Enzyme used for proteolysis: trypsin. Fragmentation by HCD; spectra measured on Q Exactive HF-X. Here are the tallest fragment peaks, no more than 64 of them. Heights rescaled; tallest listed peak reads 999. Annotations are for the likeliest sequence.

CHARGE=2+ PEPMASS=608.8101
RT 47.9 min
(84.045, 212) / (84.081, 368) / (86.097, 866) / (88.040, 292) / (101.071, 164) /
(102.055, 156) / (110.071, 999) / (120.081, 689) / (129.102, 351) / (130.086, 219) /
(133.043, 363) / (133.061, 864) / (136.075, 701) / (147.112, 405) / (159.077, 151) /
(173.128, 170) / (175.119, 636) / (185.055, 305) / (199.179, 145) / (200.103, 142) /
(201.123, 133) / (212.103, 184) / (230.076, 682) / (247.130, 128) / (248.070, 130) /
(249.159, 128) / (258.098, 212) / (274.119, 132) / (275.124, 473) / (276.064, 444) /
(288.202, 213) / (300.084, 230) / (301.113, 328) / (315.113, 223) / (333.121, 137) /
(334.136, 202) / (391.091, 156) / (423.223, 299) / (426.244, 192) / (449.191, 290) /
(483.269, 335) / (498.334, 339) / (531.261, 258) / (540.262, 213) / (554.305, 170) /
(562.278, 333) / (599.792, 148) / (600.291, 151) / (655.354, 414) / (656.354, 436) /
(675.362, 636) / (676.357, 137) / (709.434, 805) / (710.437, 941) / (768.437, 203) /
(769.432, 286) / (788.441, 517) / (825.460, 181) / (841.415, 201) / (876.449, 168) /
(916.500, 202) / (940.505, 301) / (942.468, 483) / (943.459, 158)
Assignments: Imm-Q-NH3 (84.05), Imm-L/I (86.10), a1 (88.04), Imm-Q (101.07), Imm-C(cam) (133.04), y1 (175.12), b2 (230.08), b3 (301.11), y3 (449.19), y4 (562.28), precursor-H2O^2 (599.79), precursor-NH3^2 (600.29), y5 (675.36), y6 (788.44), y7 (916.50)
Best match: DNAQILINC[Carbamidomethyl]R
Chance of being right: 99%
Modifications: carbamidomethylation on C9 | Molecular formula: C49H85N17O17S | Theoretical neutral mass: 1215.6030 Da | Precursor error: +2.2 ppm | Intensity explained: 28% | Bond coverage: 7 of 9 | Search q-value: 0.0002 | Order not fixed by the main ion series: D1-N2, N8-C9